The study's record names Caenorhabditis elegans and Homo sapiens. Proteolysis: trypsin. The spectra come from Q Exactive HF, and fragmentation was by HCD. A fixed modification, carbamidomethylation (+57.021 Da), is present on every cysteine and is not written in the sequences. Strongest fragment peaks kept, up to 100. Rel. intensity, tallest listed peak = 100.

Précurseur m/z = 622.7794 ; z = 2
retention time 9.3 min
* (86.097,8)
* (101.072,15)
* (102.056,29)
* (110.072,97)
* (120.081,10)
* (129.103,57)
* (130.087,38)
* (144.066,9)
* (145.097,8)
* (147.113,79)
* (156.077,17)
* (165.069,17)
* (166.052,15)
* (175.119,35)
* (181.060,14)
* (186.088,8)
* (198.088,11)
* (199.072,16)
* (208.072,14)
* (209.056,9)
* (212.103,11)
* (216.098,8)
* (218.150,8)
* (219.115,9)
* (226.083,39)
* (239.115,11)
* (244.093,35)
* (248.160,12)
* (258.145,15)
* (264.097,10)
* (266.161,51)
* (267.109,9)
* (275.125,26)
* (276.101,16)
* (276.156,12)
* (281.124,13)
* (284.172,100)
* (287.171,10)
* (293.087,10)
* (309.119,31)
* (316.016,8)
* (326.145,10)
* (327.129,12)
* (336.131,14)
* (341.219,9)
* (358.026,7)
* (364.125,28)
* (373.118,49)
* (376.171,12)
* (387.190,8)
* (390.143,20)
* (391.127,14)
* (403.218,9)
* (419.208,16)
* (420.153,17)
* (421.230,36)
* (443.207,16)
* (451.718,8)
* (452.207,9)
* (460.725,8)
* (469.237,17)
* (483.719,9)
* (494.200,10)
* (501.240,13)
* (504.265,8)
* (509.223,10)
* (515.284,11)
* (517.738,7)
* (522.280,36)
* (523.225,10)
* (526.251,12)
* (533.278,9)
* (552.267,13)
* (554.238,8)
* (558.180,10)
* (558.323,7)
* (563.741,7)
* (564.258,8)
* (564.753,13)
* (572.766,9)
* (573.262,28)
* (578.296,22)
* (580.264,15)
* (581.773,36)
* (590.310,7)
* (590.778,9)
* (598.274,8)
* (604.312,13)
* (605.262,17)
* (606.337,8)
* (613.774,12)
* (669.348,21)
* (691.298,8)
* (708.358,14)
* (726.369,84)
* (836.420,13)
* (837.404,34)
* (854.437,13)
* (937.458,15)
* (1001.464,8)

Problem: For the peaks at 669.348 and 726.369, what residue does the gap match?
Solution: Subtraction gives 57.021, which matches the residue mass of glycine (G) (57.021).

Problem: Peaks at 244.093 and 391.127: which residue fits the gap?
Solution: Gap: 147.034 | Match: methionine (M) with oxidation | Residue mass: 147.035

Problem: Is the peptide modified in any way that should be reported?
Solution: Yep: oxidation on M3.

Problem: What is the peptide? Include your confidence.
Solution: ENM[Oxidation]QGFTHHK (prob. 99%)

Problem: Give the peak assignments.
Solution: 101.072 Imm-Q, 102.056 a1, 110.072 Imm-H, 120.081 Imm-F, 129.103 y1-H2O, 130.087 y1-NH3, 147.113 y1, 186.088 QG internal, 216.098 a2, 226.083 b2-H2O, 239.115 TH internal, 244.093 b2, 266.161 y2-H2O, 275.125 HH internal, 276.101 M[Oxidation]Q internal, 284.172 y2, 327.129 b3-CH4SO, 373.118 b3-H2O, 376.171 THH internal, 390.143 NM[Oxidation]Q internal, 391.127 b3, 403.218 y3-H2O, 419.208 y7-NH3++, 421.230 y3, 443.207 GFTH internal, 469.237 y8-CH4SO++, 501.240 y8++, 504.265 y4-H2O, 522.280 y4, 590.778 parent-CH4SO++, 613.774 parent-H2O++, 669.348 y5, 708.358 y6-H2O, 726.369 y6, 836.420 y7-H2O, 837.404 y7-NH3, 854.437 y7, 1001.464 y8